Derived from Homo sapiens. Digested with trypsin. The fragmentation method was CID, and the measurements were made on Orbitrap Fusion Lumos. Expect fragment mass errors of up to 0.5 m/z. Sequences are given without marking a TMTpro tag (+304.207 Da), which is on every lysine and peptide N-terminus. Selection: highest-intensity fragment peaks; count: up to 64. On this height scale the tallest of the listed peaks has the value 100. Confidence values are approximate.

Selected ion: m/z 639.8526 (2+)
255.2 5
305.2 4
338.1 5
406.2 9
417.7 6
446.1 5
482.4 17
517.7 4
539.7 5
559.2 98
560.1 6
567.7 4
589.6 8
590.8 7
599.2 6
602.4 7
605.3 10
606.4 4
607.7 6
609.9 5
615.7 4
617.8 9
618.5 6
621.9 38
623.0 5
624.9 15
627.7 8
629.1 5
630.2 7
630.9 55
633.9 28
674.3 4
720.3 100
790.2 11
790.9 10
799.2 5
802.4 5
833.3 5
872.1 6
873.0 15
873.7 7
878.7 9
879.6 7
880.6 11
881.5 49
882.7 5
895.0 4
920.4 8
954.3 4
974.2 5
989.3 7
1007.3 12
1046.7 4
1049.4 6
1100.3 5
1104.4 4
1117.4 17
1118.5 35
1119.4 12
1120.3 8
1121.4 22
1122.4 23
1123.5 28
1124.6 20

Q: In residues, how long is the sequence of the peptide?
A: It has 9 residues.

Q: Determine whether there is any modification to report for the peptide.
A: No, none to report.

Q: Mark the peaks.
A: y2-NH3 (255.2); b1 (406.2); y4 (446.1); y5 (559.2); y5 isotope (560.1); b3 (605.3); b3 isotope (606.4); prec-H2O^2 (630.9); y6 (674.3); b4 (720.3); y7 (802.4); b5 (833.3); b6 (920.4); b7 (1007.3); b8 (1104.4)

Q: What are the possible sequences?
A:
1. TAQDLSSPR | firm, 99%